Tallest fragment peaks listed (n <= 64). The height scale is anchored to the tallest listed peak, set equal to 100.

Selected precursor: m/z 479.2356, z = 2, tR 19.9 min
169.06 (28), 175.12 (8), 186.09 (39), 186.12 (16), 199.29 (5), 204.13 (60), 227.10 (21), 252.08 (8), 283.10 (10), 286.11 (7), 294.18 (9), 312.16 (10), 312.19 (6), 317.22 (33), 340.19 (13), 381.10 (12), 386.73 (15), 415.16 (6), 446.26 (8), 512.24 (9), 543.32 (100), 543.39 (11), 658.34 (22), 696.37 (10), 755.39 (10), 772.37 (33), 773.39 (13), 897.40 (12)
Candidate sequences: {"ANNDPEIGK": "99%"}
Mods: none
Molecular formula: C39H64N12O16
Calculated mass: 956.4563 Da
Error: +0.3 ppm
Share of listed intensity explained: 73%
Cleavages seen: 6 of 8
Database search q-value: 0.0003
Species: Aquifex aeolicus
Peptide ends: one end was not made by the enzyme
Annotation: 169.06 (b2-NH3) | 186.09 (b2) | 186.12 (y2-H2O) | 204.13 (y2) | 227.10 (int. PE) | 283.10 (b3-NH3) | 317.22 (y3) | 340.19 (int. PEI) | 415.16 (b4) | 446.26 (y4) | 543.32 (y5) | 658.34 (y6) | 772.37 (y7)

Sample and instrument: The biological material was derived from Aquifex aeolicus. Recorded for this sample: strain: VF5; material: cells; medium: SME mineral medium with thiosulfate under H2/CO2; time: late exponential phase; extract: total protein extract (5% SDS), S-Trap digestion. Digest: trypsin. Which instrument and fragmentation? Q Exactive and HCD.